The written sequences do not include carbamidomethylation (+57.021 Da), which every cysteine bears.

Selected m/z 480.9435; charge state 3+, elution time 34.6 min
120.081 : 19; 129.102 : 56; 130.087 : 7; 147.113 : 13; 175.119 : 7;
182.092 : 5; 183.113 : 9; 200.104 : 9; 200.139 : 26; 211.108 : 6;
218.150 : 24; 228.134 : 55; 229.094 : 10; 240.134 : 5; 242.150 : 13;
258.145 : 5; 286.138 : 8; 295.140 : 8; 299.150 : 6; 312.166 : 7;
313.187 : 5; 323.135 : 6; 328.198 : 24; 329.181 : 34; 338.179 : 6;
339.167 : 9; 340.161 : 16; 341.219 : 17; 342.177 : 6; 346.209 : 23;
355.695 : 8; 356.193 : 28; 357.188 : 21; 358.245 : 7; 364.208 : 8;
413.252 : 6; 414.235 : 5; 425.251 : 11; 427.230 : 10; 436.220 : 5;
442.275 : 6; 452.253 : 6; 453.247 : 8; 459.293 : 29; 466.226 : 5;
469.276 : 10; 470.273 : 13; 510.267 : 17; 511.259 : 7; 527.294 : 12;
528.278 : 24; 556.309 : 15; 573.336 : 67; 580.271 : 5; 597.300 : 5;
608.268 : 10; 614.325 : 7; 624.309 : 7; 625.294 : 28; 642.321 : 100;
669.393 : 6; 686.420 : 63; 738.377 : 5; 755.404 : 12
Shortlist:
- DGIKNNILNLQAK, probability 99%
PTMs: none
Matched intensity: 79%
Bond coverage: 10 of 12
Residues the ladder does not order: D1-I3
Peak labels: 147.113 is y1 | 218.150 is y2 | 346.209 is y3 | 459.293 is y4 | 573.336 is y5 | 686.420 is y6 | 286.138 is b3 | 414.235 is b4 | 528.278 is b5 | 642.321 is b6 | 755.404 is b7 | 129.102 is y1-H2O | 130.087 is y1-NH3 | 200.139 is y2-H2O | 328.198 is y3-H2O | 329.181 is y3-NH3 | 556.309 is y5-NH3 | 669.393 is y6-NH3 | 510.267 is b5-H2O | 624.309 is b6-H2O | 625.294 is b6-NH3 | 738.377 is b7-NH3 | 258.145 is a3 | 614.325 is a6 | 200.104 is int. QA | 228.134 is int. NI | 229.094 is int. NN | 242.150 is int. LQ | 313.187 is int. LQA | 341.219 is int. NIL | 342.177 is int. NNI | 356.193 is int. NLQ | 357.188 is int. KNN | 413.252 is int. GIKN | 427.230 is int. NLQA | 469.276 is int. LNLQ | 470.273 is int. IKNN

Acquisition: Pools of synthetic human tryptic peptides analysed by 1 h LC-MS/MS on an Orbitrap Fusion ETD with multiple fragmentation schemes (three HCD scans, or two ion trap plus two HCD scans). Experimental condition: run type: standard. Fragmented using HCD. No biological sample was used; the peptides were synthesised.